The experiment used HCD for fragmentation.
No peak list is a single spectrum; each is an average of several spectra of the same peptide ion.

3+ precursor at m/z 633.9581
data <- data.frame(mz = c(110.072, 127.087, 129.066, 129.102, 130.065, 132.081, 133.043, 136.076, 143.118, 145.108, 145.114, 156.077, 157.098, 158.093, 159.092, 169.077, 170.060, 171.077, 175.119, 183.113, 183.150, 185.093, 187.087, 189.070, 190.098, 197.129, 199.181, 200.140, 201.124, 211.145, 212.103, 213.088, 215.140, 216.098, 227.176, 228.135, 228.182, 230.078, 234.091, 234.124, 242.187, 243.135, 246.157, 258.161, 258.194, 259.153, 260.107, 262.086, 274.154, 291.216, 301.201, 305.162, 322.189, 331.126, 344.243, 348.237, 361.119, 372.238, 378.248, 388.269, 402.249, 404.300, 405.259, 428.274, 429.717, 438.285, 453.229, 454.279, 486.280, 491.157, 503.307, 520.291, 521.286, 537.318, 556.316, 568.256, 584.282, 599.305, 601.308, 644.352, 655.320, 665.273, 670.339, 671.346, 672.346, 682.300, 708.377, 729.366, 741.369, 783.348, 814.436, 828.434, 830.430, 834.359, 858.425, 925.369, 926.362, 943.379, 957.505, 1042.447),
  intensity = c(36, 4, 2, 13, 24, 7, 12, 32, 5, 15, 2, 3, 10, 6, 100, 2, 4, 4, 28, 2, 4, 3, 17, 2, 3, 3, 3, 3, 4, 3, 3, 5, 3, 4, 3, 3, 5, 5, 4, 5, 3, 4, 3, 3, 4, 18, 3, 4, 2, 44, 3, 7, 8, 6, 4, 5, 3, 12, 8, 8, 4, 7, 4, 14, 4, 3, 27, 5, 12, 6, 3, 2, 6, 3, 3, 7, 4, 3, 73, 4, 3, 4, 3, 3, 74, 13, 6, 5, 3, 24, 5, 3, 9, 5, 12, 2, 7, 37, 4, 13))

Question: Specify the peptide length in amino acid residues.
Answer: The peptide is 14 residues long.

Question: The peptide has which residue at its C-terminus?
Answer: Arginine, R.

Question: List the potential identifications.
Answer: [iTRAQ4plex]-NINDAWVC[Carbamidomethyl]TNDMFR
Confidence: almost certain, 99%
Alternatives: none found

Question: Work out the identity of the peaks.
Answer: 175.119 -> y1 +R, 322.189 -> y2 +F, 453.229 -> y3 +M, 568.256 -> y4 +D, 682.300 -> y5 +N, 783.348 -> y6 +T, 943.379 -> y7 +C[Carbamidomethyl], 1042.447 -> y8 +V, 259.153 -> b1 +[iTRAQ4plex]-N, 372.238 -> b2 +I, 486.280 -> b3 +N, 601.308 -> b4 +D, 672.346 -> b5 +A, 858.425 -> b6 +W, 158.093 -> y1-NH3, 305.162 -> y2-NH3, 665.273 -> y5-NH3, 925.369 -> y7-H2O, 584.282 -> b4-NH3, 655.320 -> b5-NH3, 344.243 -> a2, 644.352 -> a5, 830.430 -> a6, 200.140 -> internal IN-CO, 216.098 -> internal TN, 228.135 -> internal IN, 230.078 -> internal ND, 234.091 -> internal C[Carbamidomethyl]T-CO, 260.107 -> internal VC[Carbamidomethyl], 262.086 -> internal C[Carbamidomethyl]T, 331.126 -> internal TND, 361.119 -> internal NDM, 491.157 -> internal C[Carbamidomethyl]TND, 133.043 -> imm(C(cam)), 159.092 -> imm(W), 145.108 -> whole tag

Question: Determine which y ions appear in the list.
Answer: y1, y2, y3, y4, y5, y6, y7 and y8.

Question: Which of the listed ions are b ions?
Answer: b1, b2, b3, b4, b5 and b6.

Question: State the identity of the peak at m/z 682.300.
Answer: m/z 682.300 is due to y5, that is, the last 5 residues (NDMFR), charge 1+.